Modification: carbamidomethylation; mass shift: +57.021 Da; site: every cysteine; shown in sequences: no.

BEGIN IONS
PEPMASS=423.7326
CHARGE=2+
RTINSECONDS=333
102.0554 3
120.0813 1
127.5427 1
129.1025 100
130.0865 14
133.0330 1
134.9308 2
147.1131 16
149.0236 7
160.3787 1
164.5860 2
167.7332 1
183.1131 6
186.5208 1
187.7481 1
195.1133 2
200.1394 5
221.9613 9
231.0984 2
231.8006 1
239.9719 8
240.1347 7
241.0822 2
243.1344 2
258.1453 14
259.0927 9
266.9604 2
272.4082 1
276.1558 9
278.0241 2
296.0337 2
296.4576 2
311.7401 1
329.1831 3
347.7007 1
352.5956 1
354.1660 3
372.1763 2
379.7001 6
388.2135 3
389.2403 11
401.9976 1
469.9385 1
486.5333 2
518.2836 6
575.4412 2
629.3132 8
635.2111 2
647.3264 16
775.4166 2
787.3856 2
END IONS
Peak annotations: Imm-E 102.0554, y1-H2O+ 129.1025, y1-NH3+ 130.0865, y1+ 147.1131, b2-NH3+ 183.1131, b2+ 200.1394, y2-H2O+ 258.1453, y2+ 276.1558, b3+ 329.1831, internal EEL-H2O 354.1660, internal EEL 372.1763, y6-NH3++ 379.7001, y6++ 388.2135, y3+ 389.2403, y4+ 518.2836, y5-H2O+ 629.3132, y5+ 647.3264, y6+ 775.4166
Interpretation: AKEELEK, probability 0.99
Mods: none
Chemical formula: C36H63N9O14
Calculated mass: 845.4494 Da
Bonds covered: 6 of 6
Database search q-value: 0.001
Precursor neutral mass: 845.451 Da

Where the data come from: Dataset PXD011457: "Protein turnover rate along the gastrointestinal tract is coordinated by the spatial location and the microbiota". The specimen is from Mus musculus. The sample: fraction: SAX fraction pH 3. Digestion was done with trypsin. These are HCD spectra.